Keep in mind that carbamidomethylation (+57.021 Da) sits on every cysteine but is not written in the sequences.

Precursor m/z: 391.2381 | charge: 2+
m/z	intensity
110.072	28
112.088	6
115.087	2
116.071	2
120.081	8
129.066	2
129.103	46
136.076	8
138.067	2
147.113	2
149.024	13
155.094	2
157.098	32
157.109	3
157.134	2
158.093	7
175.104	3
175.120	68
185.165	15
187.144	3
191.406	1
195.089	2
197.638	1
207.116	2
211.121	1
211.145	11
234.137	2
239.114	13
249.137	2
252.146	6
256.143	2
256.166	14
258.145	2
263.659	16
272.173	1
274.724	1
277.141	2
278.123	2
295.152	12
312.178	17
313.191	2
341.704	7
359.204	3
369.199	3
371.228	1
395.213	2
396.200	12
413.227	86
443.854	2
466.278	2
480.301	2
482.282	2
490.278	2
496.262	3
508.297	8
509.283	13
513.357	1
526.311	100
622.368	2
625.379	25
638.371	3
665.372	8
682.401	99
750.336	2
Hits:
- VGVITHR: near certain
Calculated monoisotopic mass: 780.4606 Da
Explained intensity: 83%
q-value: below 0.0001
Protein match: 40S ribosomal protein S4 (NCU02181, Q7SE03)
Species: Neurospora crassa
Precursor neutral mass: 780.462 Da
Stretches of unproven order: none
Interpreted peaks: y4 at 526.311 | y6 at 682.401 | y3 at 413.227 | y1 at 175.120 | a2 at 129.103 | b2 at 157.098 | Imm-H at 110.072 | y5 at 625.379 | y2 at 312.178 | y4 2+ at 263.659 | b3 at 256.166 | internal TH at 239.114 | y4-NH3 at 509.283 | y2-NH3 at 295.152 | y3-NH3 at 396.200 | y6-NH3 at 665.372 | y4-H2O at 508.297 | y1-NH3 at 158.093 | y6 2+ at 341.704 | Imm-R-NH3 at 112.088 | y1-H2O at 157.109 | y5 2+ at 313.191 | y3-H2O at 395.213 | internal TH-CO at 211.121 | internal GVIT at 371.228

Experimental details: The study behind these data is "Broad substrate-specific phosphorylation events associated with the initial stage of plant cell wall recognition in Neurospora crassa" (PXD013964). The biological material was derived from Neurospora crassa. Conditions of this sample: strain: FGSC 2489; genotype: wild type; medium: Vogel's salts, pre-grown on 2% sucrose; treatment: D-xylose; dose: 2 mM; time: 2 minute. Digestion of the proteins employed trypsin. For these measurements the instrument was Q Exactive.